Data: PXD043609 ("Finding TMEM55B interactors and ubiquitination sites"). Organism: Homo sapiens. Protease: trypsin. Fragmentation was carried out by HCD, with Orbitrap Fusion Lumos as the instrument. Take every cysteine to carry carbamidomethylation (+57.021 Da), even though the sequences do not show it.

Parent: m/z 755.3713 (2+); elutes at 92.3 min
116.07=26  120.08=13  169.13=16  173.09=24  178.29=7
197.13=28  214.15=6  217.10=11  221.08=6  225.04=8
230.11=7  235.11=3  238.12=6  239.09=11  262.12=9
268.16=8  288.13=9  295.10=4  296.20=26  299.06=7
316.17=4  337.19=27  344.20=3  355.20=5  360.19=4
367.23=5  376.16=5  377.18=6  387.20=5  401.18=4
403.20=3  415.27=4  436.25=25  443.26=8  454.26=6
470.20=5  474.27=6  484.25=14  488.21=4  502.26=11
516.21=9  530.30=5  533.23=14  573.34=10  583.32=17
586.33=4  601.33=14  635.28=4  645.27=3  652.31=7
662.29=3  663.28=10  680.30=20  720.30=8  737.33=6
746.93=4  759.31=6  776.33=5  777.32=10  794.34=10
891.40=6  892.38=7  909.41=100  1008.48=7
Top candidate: FSAPVVPSSFNFGGP
ID confidence: almost certain
PTMs: none
Precursor error: -1.3 ppm
Share of listed intensity explained: 65%
Bond coverage: 8 of 14
Protein match: Importin-7 (IPO7, O95373)
Explained peaks:
y1 116.07
y2 173.09
y3 230.11
y4 377.18
y9 909.41
y10 1008.48
b2 235.11
b4 403.20
b5 502.26
b6 601.33
y8-18 794.34
y9-18 891.40
y9-17 892.38
b2-18 217.10
b3-18 288.13
b5-18 484.25
b6-18 583.32
a5 474.27
a6 573.34
int(PV-28) 169.13
int(PV) 197.13
int(FN) 262.12
int(APV) 268.16
int(PVV) 296.20
int(SAPV) 355.20
int(APVV) 367.23
int(NFGG) 376.16
int(PSSFN) 533.23
int(PSSFNF) 680.30
immonium F 120.08